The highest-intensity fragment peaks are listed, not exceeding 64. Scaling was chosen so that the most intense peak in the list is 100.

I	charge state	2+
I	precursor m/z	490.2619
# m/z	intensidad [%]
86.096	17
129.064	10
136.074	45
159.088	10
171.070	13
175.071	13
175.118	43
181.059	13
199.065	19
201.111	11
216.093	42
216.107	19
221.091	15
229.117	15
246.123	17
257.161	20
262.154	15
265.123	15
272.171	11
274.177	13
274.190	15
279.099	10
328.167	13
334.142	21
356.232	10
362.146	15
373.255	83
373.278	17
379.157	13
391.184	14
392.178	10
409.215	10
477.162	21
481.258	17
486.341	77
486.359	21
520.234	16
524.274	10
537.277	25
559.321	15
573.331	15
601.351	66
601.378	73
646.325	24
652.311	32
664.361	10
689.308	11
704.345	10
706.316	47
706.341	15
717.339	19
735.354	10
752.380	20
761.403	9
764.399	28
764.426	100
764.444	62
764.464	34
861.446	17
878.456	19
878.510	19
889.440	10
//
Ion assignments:
ion	m/z
y1 +R	175.118
y2 +V	274.190
y3 +V	373.255
y4 +I	486.341
y5 +D	601.378
y6 +Y	764.426
y7 +N	878.456
b3 +TNY	379.157
b6 +DIV	706.341
y2-NH3	257.161
y3-NH3	356.232
y7-NH3	861.446
b4-NH3	477.162
b6-NH3	689.308
p-H2O^2	481.258
internal-DI	229.117
internal-YD	279.099
internal-YDI	392.178
L/I immonium	86.096
Y immonium	136.074
Sequences that fit: {"TNYDIVVR": "secure"}
Calculated monoisotopic mass: 978.5134 Da; Share of listed intensity explained: 43%; Bond coverage: 7 of 7; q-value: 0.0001; Protein: Pumilio homolog 3 (PUM3, Q15397); Order not shown by the fragments: none

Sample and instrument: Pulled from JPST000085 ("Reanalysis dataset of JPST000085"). The sample material stems from Homo sapiens. iPSC (585A1) protein digest analysed without prefractionation on a 2-m monolithic silica C18 capillary column, TripleTOF 5600; searched with ProteinPilot, X!Tandem and Comet against UniProt/Swiss-Prot human, 1% FDR. Sample details: strain: 585A1 induced pluripotent stem cell line; material: cells. Digestion was done with trypsin. Analysis was carried out on TripleTOF 5600.